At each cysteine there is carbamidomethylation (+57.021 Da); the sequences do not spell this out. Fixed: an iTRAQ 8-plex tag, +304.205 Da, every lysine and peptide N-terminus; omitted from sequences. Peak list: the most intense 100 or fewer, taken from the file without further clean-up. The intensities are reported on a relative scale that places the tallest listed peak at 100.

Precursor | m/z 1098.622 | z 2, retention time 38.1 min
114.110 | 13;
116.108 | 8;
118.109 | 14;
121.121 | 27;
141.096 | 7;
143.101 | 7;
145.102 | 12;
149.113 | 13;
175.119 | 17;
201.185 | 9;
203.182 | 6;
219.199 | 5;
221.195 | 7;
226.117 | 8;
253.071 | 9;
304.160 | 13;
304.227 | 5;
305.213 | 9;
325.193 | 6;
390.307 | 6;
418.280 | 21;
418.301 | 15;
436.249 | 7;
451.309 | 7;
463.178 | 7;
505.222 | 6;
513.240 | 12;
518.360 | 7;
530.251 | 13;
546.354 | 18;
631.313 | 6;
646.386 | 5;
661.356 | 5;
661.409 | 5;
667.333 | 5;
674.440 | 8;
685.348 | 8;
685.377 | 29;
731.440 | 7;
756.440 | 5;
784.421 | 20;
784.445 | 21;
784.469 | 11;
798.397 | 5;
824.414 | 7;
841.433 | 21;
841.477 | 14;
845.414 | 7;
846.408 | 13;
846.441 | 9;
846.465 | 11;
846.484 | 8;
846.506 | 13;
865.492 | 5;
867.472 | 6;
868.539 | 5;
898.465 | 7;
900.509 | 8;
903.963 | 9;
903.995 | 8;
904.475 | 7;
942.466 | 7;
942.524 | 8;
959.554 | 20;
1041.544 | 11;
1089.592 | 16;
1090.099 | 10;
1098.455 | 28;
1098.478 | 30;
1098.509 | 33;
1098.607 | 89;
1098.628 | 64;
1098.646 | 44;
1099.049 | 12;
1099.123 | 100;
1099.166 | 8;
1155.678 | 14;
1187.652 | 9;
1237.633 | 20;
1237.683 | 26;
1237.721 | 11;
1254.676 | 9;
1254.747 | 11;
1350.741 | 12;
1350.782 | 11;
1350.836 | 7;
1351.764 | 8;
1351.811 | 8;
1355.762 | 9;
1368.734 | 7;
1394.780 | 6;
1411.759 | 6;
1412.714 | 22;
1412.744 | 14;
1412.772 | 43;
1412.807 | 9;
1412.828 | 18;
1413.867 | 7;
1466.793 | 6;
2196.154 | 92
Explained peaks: reporter ion 121.121, y11 1237.683, y7 841.433, b6 959.554, b2 546.354, y1 175.119, prec-H2O++ 1089.592, b1 418.301, reporter ion 118.109, b8 1155.678, reporter ion 114.110, y2 304.160, y4 530.251, y4-NH3 513.240, b5 846.465, y9 1041.544, b9-NH3 1237.721, b9 1254.747, y12 1350.782, prec-H2O++ 13C 1090.099, whole tag 305.213, b10 1355.762, reporter ion 116.108, b6-NH3 942.524, y7-NH3 824.414, a2 518.360, b4 731.440, y5 631.313, a1 390.307, internal PLTPEE 667.333
Possible sequences:
1. LQQGDLPVVTPLTPEER (very strong)
Modified residues: only the fixed ones
Elemental formula: C90[13C]7H162N25[15N]O31
Backbone bonds with an ion: 12 of 16
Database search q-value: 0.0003
Neutral mass: 2195.229 Da

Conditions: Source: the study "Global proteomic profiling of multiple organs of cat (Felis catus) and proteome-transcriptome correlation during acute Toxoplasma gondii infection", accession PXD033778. Sample species: Felis catus. Conditions of this sample: time: 7 days post-infection. The digesting enzyme was trypsin. Instrument for these spectra: TripleTOF 5600.